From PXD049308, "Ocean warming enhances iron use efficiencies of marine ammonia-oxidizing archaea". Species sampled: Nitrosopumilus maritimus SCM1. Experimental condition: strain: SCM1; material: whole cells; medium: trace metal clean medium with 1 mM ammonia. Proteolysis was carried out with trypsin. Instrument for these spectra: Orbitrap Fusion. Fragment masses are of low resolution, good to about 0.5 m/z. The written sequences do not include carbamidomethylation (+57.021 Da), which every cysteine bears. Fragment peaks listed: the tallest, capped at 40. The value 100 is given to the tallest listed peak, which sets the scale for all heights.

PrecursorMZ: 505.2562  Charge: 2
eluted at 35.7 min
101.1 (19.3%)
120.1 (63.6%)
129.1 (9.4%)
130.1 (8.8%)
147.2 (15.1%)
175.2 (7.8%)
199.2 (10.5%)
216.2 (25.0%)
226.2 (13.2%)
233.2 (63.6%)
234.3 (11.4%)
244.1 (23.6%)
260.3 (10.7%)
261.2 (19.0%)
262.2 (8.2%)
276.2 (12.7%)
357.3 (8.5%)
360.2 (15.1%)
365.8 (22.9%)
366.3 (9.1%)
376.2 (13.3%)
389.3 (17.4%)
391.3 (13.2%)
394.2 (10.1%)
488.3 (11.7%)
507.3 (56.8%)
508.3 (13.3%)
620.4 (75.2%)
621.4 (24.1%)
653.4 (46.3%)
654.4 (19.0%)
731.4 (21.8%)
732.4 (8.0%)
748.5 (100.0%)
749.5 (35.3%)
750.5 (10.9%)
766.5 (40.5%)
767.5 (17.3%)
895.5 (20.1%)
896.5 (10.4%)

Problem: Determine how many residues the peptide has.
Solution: 8 residues.

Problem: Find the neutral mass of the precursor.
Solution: 1008.498 Da. Working: subtract the proton mass 1.00728 from the m/z, then multiply by 2.

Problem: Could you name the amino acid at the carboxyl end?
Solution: Lysine (K).

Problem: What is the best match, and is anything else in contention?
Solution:
1. NELFDMIK - 99%

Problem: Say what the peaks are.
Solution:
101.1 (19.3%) [unknown]
120.1 (63.6%) [immonium F]
129.1 (9.4%) [y1-H2O+]
130.1 (8.8%) [unknown]
147.2 (15.1%) [y1+]
175.2 (7.8%) [unknown]
199.2 (10.5%) [unknown]
216.2 (25.0%) [a2+]
226.2 (13.2%) [b2-H2O+]
233.2 (63.6%) [unknown]
234.3 (11.4%) [unknown]
244.1 (23.6%) [b2+]
260.3 (10.7%) [y2+]
261.2 (19.0%) [unknown]
262.2 (8.2%) [unknown]
276.2 (12.7%) [unknown]
357.3 (8.5%) [b3+]
360.2 (15.1%) [unknown]
365.8 (22.9%) [unknown]
366.3 (9.1%) [unknown]
376.2 (13.3%) [unknown]
389.3 (17.4%) [unknown]
391.3 (13.2%) [y3+]
394.2 (10.1%) [unknown]
488.3 (11.7%) [y4-H2O+]
507.3 (56.8%) [unknown]
508.3 (13.3%) [unknown]
620.4 (75.2%) [unknown]
621.4 (24.1%) [unknown]
653.4 (46.3%) [y5+]
654.4 (19.0%) [y5+ isotope]
731.4 (21.8%) [unknown]
732.4 (8.0%) [unknown]
748.5 (100.0%) [unknown]
749.5 (35.3%) [unknown]
750.5 (10.9%) [unknown]
766.5 (40.5%) [y6+]
767.5 (17.3%) [y6+ isotope]
895.5 (20.1%) [y7+]
896.5 (10.4%) [y7+ isotope]

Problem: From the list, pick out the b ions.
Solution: b2 and b3.

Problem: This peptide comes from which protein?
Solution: Beta-lactamase domain protein (Nmar_1539, A9A4Y1), residues 370 to 377.

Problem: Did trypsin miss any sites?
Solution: No missed cleavages.